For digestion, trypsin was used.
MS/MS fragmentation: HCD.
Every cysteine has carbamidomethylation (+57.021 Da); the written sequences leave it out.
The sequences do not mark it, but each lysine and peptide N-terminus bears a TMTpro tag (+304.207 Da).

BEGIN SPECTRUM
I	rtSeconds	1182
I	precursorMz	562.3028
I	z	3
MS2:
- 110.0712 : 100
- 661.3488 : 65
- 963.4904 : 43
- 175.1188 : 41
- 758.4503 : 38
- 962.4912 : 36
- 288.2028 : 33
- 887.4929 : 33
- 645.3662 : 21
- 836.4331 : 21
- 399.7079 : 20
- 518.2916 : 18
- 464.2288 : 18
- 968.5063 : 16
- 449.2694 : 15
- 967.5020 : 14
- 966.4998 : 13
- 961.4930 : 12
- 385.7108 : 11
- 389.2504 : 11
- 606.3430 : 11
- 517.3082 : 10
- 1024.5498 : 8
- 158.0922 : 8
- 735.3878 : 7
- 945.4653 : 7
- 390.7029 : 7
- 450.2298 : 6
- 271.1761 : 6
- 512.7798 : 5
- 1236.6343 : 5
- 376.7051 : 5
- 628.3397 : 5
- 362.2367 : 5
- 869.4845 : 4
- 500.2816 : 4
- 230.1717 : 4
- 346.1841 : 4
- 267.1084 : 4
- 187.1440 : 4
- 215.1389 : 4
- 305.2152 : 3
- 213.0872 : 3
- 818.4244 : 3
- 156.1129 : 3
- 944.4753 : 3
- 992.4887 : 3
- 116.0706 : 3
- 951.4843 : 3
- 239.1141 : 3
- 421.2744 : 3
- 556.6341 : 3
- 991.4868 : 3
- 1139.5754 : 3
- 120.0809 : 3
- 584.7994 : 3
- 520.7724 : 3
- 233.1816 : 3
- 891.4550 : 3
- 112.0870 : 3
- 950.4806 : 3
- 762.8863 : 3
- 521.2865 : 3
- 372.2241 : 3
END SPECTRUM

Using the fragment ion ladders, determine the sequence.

Neutral mass 1683.887 Da (precursor m/z 562.3028, 3+).

With water plus a proton (19.018) as the starting point, the y ladder from the C-terminus reads:
y1 175.1188: +156.1010 = R
y2 288.2028: +113.0840 = L/I
y3 389.2504: +101.0476 = T
y4 517.3082: +128.0578 = Q
y5 645.3662: +128.0580 = Q
y6 758.4503: +113.0841 = L/I
y7 887.4929: +129.0426 = E
y8 1024.5498: +137.0569 = H
y9 1139.5754: +115.0256 = D
y10 1236.6343: +97.0589 = P
From the last y ion up to MH+: 448.26 = tentatively G + S, after taking off the terminal +304.21, order unknown

b series, N-terminal residue first, counted from a proton (1.007):
b1 362.2367: +361.2294 = G with the terminal +304.21
b2 449.2694: +87.0327 = S
b4 661.3488: +212.0794 = tentatively D + P, order unknown

The peptide comes out as GSPDHELQQTIR, calculated mass 1683.886 Da. Note that the steps do not separate L from I.

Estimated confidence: almost certain
What each peak is:
m/z 110.0712: H immonium
m/z 112.0870: R-NH3 immonium
m/z 158.0922: y1-NH3
m/z 175.1188: y1
m/z 187.1440: int. TI-CO
m/z 213.0872: int. PD
m/z 215.1389: int. TI
m/z 239.1141: int. HE-CO
m/z 267.1084: int. HE
m/z 271.1761: y2-NH3
m/z 288.2028: y2
m/z 305.2152: tag ion
m/z 362.2367: b1
m/z 372.2241: y3-NH3
m/z 389.2504: y3
m/z 390.7029: b5-H2O++
m/z 399.7079: b5++
m/z 421.2744: a2
m/z 449.2694: b2
m/z 464.2288: b6++
m/z 500.2816: y4-NH3
m/z 512.7798: y8++
m/z 517.3082: y4
m/z 520.7724: b7++
m/z 556.6341: p-NH3+++
m/z 584.7994: b8++
m/z 628.3397: y5-NH3
m/z 645.3662: y5
m/z 661.3488: b4
m/z 758.4503: y6
m/z 869.4845: y7-H2O
m/z 887.4929: y7
m/z 1024.5498: y8
m/z 1139.5754: y9
m/z 1236.6343: y10